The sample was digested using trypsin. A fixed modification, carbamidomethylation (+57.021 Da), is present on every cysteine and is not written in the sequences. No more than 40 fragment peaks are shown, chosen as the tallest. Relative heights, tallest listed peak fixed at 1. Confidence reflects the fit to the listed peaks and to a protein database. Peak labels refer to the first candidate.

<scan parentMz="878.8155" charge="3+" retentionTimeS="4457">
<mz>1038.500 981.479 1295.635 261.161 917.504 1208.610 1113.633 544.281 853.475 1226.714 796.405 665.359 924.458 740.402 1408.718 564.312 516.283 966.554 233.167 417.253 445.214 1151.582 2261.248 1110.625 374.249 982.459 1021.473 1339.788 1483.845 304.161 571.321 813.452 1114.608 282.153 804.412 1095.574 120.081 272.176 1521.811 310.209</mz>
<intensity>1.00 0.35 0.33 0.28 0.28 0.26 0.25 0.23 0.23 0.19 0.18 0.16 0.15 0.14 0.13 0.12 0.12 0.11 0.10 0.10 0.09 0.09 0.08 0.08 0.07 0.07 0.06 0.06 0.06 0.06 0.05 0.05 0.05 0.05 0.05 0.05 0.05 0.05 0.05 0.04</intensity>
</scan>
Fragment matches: 304.161 is y2 +ER | 564.312 is y4 +FI | 665.359 is y5 +T | 796.405 is y6 +M | 924.458 is y7 +Q | 981.479 is y8 +G | 1038.500 is y9 +G | 1151.582 is y10 +L | 1208.610 is y11 +G | 1295.635 is y12 +S | 1408.718 is y13 +L | 1521.811 is y14 +I | 261.161 is b2 +FL | 374.249 is b3 +L | 917.504 is b8 | 1113.633 is b10 +PV | 1226.714 is b11 +I | 1339.788 is b12 +L | 1483.845 is b14 +SG | 1021.473 is y9-NH3 | 233.167 is a2 | 120.081 is imm F
Likeliest peptide: FLLPPSYVPVILSGLGGQMTFIER
Certainty: very strong, 99%
Lower-ranked matches: none
Molecular formula: C125H196N28O32S | Theoretical neutral mass: 2633.4291 Da | Intensity explained: 72% | Bonds covered: 15 of 23 | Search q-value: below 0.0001 | Precursor neutral mass: 2633.425 Da